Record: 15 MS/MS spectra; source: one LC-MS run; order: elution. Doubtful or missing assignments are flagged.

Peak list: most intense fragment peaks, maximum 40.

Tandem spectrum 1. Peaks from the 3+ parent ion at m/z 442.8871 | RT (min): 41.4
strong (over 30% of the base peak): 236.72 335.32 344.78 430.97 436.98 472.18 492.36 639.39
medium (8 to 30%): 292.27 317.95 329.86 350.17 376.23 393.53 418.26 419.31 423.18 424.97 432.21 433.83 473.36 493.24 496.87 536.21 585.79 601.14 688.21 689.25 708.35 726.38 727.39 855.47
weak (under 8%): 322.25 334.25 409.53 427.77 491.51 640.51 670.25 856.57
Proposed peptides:
#1 [TMT6plex]-YVFSEHC[Carbamidomethyl]R (near certain)
Labelled peaks: 335.32 [y2+]; 472.18 [y3+]; 236.72 [y3++]; 601.14 [y4+]; 688.21 [y5+]; 344.78 [y5++]; 418.26 [y6++]; 492.36 [b2+]; 639.39 [b3+]; 726.38 [b4+]; 855.47 [b5+]; 496.87 [b6++]; 292.27 [y4-H2O++]; 670.25 [y5-H2O+]; 436.98 [precursor-H2O+++]; 473.36 [y3+ 13C]; 493.24 [b2+ 13C]; 640.51 [b3+ 13C]; 689.25 [y5+ 13C]; 856.57 [b5+ 13C]

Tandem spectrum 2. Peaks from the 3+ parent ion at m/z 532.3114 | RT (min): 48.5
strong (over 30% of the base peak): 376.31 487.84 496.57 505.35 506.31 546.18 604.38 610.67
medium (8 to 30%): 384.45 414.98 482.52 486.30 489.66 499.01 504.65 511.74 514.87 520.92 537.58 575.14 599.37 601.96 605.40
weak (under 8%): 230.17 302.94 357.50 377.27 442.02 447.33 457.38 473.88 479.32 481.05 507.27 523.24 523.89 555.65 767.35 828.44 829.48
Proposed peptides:
#1 K[TMT6plex]QINDYVEK[TMT6plex] (likely)
#2 [TMT6plex]-KQINDYVEK[TMT6plex] (long shot)
The peaks do not settle the modification site.
Labelled peaks (first sequence): 376.31 [y1+]; 505.35 [y2+]; 604.38 [y3+]; 302.94 [y3++]; 767.35 [y4+]; 384.45 [y4++]; 442.02 [y5++]; 499.01 [y6++]; 486.30 [b2+]; 599.37 [b3+]; 357.50 [b4++]; 828.44 [b5+]; 414.98 [b5++]; 496.57 [b6++]; 546.18 [b7++]; 610.67 [b8++]; 377.27 [y1+ 13C]; 506.31 [y2+ 13C]; 605.40 [y3+ 13C]

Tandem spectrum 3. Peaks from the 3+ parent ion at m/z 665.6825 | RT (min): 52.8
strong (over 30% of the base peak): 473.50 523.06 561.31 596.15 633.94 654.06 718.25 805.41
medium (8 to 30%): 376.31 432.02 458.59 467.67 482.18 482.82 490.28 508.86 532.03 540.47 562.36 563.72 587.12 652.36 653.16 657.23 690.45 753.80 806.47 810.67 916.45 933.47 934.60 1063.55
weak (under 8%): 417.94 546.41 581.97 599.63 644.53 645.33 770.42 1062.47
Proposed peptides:
#1 [TMT6plex]-AHYGGFTVQN[Deamidated]EANK[TMT6plex] (very likely)
Labelled peaks: 376.31 [y1+]; 490.28 [y2+]; 561.31 [y3+]; 690.45 [y4+]; 805.41 [y5+]; 933.47 [y6+]; 432.02 [b6++]; 482.18 [b7++]; 1062.47 [b8+]; 532.03 [b8++]; 596.15 [b9++]; 718.25 [b11++]; 753.80 [b12++]; 810.67 [b13++]; 916.45 [y6-NH3+]; 770.42 [y12-H2O++]; 473.50 [b7-H2O++]; 523.06 [b8-H2O++]; 644.53 [b10-H2O++]; 806.47 [y5+ 13C]; 934.60 [y6+ 13C]

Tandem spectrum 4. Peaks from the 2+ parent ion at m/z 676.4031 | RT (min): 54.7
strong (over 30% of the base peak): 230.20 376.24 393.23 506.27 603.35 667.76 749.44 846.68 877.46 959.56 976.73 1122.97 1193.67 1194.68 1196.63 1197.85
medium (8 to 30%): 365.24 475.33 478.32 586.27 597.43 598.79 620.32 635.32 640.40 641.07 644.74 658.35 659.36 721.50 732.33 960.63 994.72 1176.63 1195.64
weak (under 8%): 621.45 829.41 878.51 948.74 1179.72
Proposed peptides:
#1 [TMT6plex]-YLNEQVK[TMT6plex] (near certain)
Labelled peaks: 376.24 [y1+]; 475.33 [y2+]; 603.35 [y3+]; 959.56 [y6+]; 393.23 [b1+]; 506.27 [b2+]; 620.32 [b3+]; 749.44 [b4+]; 877.46 [b5+]; 586.27 [y3-NH3+]; 829.41 [y5-NH3+]; 365.24 [a1+]; 478.32 [a2+]; 732.33 [y4+ or b4-NH3+]; 667.76 [precursor-H2O++]; 621.45 [b3+ 13C]; 878.51 [b5+ 13C]; 960.63 [y6+ 13C]

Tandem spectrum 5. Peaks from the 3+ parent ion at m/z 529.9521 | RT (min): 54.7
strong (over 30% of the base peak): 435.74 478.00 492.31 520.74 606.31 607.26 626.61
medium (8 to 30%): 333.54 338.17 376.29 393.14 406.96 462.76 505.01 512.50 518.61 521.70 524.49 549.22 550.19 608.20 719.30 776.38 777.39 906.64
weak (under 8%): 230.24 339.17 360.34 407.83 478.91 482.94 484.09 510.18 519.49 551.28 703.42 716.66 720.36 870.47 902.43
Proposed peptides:
#1 [TMT6plex]-HALNFGIGGDTTR (near certain)
Labelled peaks: 492.31 [y4+]; 549.22 [y5+]; 719.30 [y7+]; 360.34 [y7++]; 776.38 [y8+]; 333.54 [b4++]; 406.96 [b5++]; 435.74 [b6++]; 520.74 [b8++]; 482.94 [b7-H2O++]; 606.31 [y6+ or b10++]; 720.36 [y7+ 13C]

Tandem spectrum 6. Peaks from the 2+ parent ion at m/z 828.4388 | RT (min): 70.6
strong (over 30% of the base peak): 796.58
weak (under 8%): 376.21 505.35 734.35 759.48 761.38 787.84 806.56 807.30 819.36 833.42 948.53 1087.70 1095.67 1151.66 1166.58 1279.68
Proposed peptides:
#1 [TMT6plex]-M[Oxidation]LAFDVNDEK[TMT6plex] (very likely)
Labelled peaks: 376.21 [y1+]; 505.35 [y2+]; 734.35 [y4+]; 1151.66 [b8+]

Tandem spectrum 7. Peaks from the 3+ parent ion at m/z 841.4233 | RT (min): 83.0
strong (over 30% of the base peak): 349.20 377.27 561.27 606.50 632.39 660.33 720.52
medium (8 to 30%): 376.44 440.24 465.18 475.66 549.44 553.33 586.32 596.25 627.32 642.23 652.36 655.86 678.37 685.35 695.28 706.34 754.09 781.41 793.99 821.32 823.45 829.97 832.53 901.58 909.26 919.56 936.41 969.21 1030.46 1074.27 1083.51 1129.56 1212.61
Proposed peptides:
#1 [TMT6plex]-ILNN[Deamidated]GHAFNVEFDDSQDK[TMT6plex] (very likely)
#2 [TMT6plex]-ILN[Deamidated]NGHAFNVEFDDSQDK[TMT6plex] (long shot)
The peaks do not settle the modification site.
Labelled peaks (first sequence): 376.44 [y1+]; 706.34 [y4+]; 821.32 [y5+]; 936.41 [y6+]; 1083.51 [y7+]; 1212.61 [y8+]; 919.56 [y14++]; 685.35 [b4+]; 440.24 [b6++]; 549.44 [b8++]; 606.50 [b9++]; 655.86 [b10++]; 720.52 [b11++]; 793.99 [b12++]; 909.26 [b14++]; 1074.27 [b17++]; 553.33 [b3-NH3+]

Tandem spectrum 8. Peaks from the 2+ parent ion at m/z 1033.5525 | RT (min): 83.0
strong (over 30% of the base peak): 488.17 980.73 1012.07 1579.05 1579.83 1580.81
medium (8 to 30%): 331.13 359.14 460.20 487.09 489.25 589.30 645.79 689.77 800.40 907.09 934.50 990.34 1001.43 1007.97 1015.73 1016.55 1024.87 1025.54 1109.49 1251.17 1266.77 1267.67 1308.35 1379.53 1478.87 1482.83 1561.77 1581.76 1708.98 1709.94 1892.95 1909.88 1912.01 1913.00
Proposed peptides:
#1 [TMT6plex]-QEPSQ[Deamidated]GTTTFAVTSILR (likely)
Labelled peaks: 488.17 [y4+]; 589.30 [y5+]; 1266.77 [y12+]; 1482.83 [y14+]; 1579.83 [y15+]; 1708.98 [y16+]; 487.09 [b2+]; 800.40 [b5+]; 1579.05 [b13+]; 1561.77 [b13-NH3+ or y15-H2O+]; 1024.87 [precursor-H2O++]; 1025.54 [precursor-NH3++]; 489.25 [y4+ 13C]; 1580.81 [y15+ 13C]; 1709.94 [y16+ 13C]

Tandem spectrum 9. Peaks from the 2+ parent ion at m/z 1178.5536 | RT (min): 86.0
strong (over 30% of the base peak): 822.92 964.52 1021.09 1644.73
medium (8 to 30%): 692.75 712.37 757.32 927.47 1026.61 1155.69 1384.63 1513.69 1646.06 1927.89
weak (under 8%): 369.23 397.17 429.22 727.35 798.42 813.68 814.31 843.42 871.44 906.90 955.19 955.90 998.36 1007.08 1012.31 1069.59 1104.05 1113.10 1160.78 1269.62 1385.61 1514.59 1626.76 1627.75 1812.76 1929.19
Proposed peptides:
#1 [TMT6plex]-SHC[Carbamidomethyl]IAEVENDEMPADLPSL (near certain)
Labelled peaks: 429.22 [y4+]; 712.37 [y7+]; 843.42 [y8+]; 727.35 [b4+]; 798.42 [b5+]; 927.47 [b6+]; 1026.61 [b7+]; 1155.69 [b8+]; 1269.62 [b9+]; 1384.63 [b10+]; 692.75 [b10++]; 1513.69 [b11+]; 757.32 [b11++]; 1644.73 [b12+]; 822.92 [b12++]; 871.44 [b13++]; 1812.76 [b14+]; 906.90 [b14++]; 1927.89 [b15+]; 964.52 [b15++]; 1113.10 [b18++]; 1626.76 [b12-H2O+]; 1385.61 [b10+ 13C]; 1514.59 [b11+ 13C]

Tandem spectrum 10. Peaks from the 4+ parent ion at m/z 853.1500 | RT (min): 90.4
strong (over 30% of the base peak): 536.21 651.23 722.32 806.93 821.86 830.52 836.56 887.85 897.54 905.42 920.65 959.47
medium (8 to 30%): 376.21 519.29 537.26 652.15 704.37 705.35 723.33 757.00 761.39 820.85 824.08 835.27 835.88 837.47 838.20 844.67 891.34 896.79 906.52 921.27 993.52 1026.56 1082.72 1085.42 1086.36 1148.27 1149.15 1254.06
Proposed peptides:
#1 [TMT6plex]-AAFGQGSGPIMLDEVQC[Carbamidomethyl]TGTEASLADC[Carbamidomethyl]K[TMT6plex] with a calcium ion in place of two protons (+37.947 Da); the site is not settled (toss-up)
Labelled peaks: 376.21 [y1+]; 536.21 [y2+]; 651.23 [y3+]; 722.32 [y4+]; 993.52 [y7+]; 1082.72 [y17++]; 1148.27 [y18++]; 519.29 [b3+]; 704.37 [b5+]; 761.39 [b6+]; 905.42 [b8+]; 757.00 [b13++]; 821.86 [b14++]; 835.27 [y5+ or y13++]; 537.26 [y2+ 13C]; 652.15 [y3+ 13C]; 723.33 [y4+ 13C]; 906.52 [b8+ 13C]

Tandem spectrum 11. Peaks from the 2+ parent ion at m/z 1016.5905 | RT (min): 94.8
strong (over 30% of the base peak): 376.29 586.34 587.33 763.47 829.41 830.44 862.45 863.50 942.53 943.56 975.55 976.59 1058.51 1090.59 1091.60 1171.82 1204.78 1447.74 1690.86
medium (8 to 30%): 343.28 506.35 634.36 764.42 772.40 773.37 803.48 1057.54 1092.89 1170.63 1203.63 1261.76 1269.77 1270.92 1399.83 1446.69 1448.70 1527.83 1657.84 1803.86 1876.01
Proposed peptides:
#1 [TMT6plex]-IYQEVIDLGGEPIK[TMT6plex] (near certain)
Labelled peaks: 376.29 [y1+]; 586.34 [y3+]; 772.40 [y5+]; 829.41 [y6+]; 942.53 [y7+]; 1057.54 [y8+]; 1170.63 [y9+]; 1269.77 [y10+]; 343.28 [b1+]; 506.35 [b2+]; 634.36 [b3+]; 763.47 [b4+]; 862.45 [b5+]; 975.55 [b6+]; 1090.59 [b7+]; 1203.63 [b8+]; 1446.69 [b11+]; 587.33 [y3+ 13C]; 764.42 [b4+ 13C]

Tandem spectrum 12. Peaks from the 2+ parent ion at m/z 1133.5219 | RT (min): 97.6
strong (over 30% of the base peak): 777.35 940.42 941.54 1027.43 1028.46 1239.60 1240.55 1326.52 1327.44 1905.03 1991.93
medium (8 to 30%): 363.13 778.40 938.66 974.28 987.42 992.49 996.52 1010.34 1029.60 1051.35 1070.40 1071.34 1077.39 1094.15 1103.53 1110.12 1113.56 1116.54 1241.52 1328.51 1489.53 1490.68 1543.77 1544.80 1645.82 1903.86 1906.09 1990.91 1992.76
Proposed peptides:
#1 [TMT6plex]-GYDLVYSPQSGFTC[Carbamidomethyl]VSPC[Carbamidomethyl] (very likely)
Labelled peaks: 363.13 [y3+]; 1239.60 [y11+]; 1326.52 [y12+]; 1489.53 [y13+]; 777.35 [b5+]; 940.42 [b6+]; 1027.43 [b7+]; 1543.77 [b12+]; 1903.86 [b15+]; 1990.91 [b16+]; 778.40 [b5+ 13C]; 941.54 [b6+ 13C]; 1240.55 [y11+ 13C]

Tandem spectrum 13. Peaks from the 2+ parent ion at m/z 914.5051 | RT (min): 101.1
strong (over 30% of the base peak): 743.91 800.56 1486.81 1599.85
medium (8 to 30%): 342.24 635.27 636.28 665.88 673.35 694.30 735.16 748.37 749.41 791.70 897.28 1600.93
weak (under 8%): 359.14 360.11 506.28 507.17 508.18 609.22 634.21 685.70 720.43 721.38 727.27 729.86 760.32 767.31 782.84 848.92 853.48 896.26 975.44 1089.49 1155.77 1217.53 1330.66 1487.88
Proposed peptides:
#1 [TMT6plex]-QDSLSSQNQLGVLPL (near certain)
Labelled peaks: 342.24 [y3+]; 853.48 [y8+]; 673.35 [b4+]; 760.32 [b5+]; 975.44 [b7+]; 1089.49 [b8+]; 1217.53 [b9+]; 1330.66 [b10+]; 1486.81 [b12+]; 1599.85 [b13+]; 721.38 [y7-H2O+]; 1487.88 [b12+ 13C]; 1600.93 [b13+ 13C]

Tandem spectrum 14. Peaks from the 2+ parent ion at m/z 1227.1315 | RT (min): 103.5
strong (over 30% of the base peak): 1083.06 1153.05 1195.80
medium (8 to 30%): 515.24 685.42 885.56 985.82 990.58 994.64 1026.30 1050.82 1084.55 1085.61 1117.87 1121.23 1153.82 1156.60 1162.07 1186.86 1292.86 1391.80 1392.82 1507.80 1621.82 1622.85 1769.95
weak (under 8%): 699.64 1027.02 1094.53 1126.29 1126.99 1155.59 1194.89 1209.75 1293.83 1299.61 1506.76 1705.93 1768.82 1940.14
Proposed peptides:
#1 [TMT6plex]-VADALTNAVAHVDDM[Oxidation]PNALSAL (near certain)
Labelled peaks: 685.42 [y7+]; 515.24 [b3+]; 699.64 [b5+]; 985.82 [b8+]; 1084.55 [b9+]; 1155.59 [b10+]; 1292.86 [b11+]; 1391.80 [b12+]; 1506.76 [b13+]; 1621.82 [b14+]; 1768.82 [b15+]; 990.58 [b17++]; 1026.30 [b18++]; 1126.29 [b20++]; 1153.05 [b21-H2O++ or b21-NH3++]; 1293.83 [b11+ 13C]

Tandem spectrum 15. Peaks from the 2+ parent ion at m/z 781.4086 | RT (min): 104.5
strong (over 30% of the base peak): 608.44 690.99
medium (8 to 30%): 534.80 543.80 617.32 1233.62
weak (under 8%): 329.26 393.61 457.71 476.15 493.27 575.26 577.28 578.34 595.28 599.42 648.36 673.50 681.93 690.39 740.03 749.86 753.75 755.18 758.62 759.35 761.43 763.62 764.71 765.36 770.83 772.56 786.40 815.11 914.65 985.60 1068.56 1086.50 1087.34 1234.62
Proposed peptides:
#1 [TMT6plex]-SVQEIQATFFY (near certain)
Labelled peaks: 329.26 [y2+]; 476.15 [y3+]; 577.28 [y4+]; 648.36 [y5+]; 673.50 [b4+]; 914.65 [b6+]; 985.60 [b7+]; 1086.50 [b8+]; 1233.62 [b9+]; 772.56 [precursor-H2O++]; 578.34 [y4+ 13C]; 1087.34 [b8+ 13C]; 1234.62 [b9+ 13C]

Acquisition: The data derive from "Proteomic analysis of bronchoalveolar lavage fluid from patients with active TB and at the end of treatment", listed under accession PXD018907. Source organism: Homo sapiens. BALF supernatant filtered, concentrated, albumin/IgG depleted, acetone precipitated, FASP trypsin digestion, TMT 10-plex labelling, pooled, C18 StageTip high-pH fractionation (10 fractions); nanoLC C18, Orbitrap Fusion Lumos, positive DDA SPS-MS3. Conditions of this sample: material: bronchoalveolar lavage fluid supernatant; mixed groups: active TB pretreatment and end of treatment in one TMT set; extract: albumin and IgG depleted, C18 StageTip fractionated peptides; fraction: fraction 4. Proteins were proteolysed with trypsin. Mass spectrometer Orbitrap Fusion Lumos, fragmentation CID. Fragment m/z values are accurate only to about 0.5.